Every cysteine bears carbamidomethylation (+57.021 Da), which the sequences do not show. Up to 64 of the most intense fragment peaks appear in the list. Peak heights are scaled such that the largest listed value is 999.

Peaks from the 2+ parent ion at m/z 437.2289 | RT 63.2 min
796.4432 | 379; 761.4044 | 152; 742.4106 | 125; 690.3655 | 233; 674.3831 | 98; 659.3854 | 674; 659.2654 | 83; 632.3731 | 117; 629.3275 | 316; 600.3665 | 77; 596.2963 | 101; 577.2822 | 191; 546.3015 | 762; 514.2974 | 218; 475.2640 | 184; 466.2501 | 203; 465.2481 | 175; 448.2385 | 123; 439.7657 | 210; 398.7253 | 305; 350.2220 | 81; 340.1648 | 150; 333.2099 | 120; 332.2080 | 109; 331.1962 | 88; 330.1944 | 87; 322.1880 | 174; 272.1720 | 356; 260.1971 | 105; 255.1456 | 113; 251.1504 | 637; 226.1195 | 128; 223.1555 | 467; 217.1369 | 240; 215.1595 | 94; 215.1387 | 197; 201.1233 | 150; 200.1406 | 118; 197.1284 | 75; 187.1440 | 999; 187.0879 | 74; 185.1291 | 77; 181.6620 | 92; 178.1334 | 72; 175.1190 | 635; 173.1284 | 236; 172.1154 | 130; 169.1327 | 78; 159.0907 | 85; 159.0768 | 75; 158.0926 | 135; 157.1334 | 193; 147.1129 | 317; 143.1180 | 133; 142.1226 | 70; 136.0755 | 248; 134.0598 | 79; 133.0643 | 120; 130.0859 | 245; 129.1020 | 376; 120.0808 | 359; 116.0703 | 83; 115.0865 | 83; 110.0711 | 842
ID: MLDLEPR 95%
Formula: C37H64N10O12S
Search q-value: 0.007
From protein: Probable conserved membrane protein (Rv3587c, O53572)
Interpreted peaks: 175.1190 y1, 272.1720 y2, 629.3275 y5, 217.1369 a2, 514.2974 y4, 158.0926 y1-17, 742.4106 y6, 255.1456 y2-17

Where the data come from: Sample organism: Mycobacterium tuberculosis H37Rv. Digestion enzyme: trypsin. Analysis was carried out on Orbitrap Eclipse.